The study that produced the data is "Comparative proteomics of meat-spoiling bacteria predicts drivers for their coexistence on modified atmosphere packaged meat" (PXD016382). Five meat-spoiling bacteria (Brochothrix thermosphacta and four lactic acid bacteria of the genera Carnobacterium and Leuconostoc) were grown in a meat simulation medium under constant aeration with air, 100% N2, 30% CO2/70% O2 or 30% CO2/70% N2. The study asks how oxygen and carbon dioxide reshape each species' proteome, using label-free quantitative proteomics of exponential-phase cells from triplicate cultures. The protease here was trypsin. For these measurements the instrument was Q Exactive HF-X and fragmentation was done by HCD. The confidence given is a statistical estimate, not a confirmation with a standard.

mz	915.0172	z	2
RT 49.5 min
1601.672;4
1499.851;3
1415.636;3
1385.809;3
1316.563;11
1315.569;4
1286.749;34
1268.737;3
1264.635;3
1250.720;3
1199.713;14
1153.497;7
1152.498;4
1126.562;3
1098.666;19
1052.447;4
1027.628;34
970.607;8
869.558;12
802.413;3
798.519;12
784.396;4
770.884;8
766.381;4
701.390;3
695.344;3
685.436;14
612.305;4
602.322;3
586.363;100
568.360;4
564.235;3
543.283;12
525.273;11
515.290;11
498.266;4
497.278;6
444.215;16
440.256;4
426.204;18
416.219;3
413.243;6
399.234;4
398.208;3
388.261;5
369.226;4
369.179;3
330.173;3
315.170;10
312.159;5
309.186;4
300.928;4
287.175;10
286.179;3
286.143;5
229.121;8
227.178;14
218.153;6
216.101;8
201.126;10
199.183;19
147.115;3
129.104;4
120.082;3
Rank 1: EVTGGVSTAGTALVPTGLAK (0.99)
PTMs: none; Molecular formula: C79H137N21O28; Theoretical neutral mass: 1827.9942 Da; Mass error: +14.0 ppm; Intensity explained: 71%; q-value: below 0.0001; Observed mass: 1828.020 Da
Fragment matches:
y1	147.12
y2	218.15
y4	388.26
y6	586.36
y7	685.44
y8	798.52
y9	869.56
y10	970.61
y11	1027.63
y12	1098.67
y13	1199.71
y14	1286.75
y15	1385.81
y17	1499.85
b2	229.12
b3	330.17
b5	444.22
b6	543.28
y1-H2O	129.10
y14-H2O	1268.74
b3-H2O	312.16
b4-H2O	369.18
b5-H2O	426.20
b6-H2O	525.27
b7-H2O	612.31
b9-H2O	784.40
a2	201.13
a5	416.22
a6	515.29
internal TGG	216.10
internal TAL	286.18
internal VTGG	315.17
internal PTGLA	440.26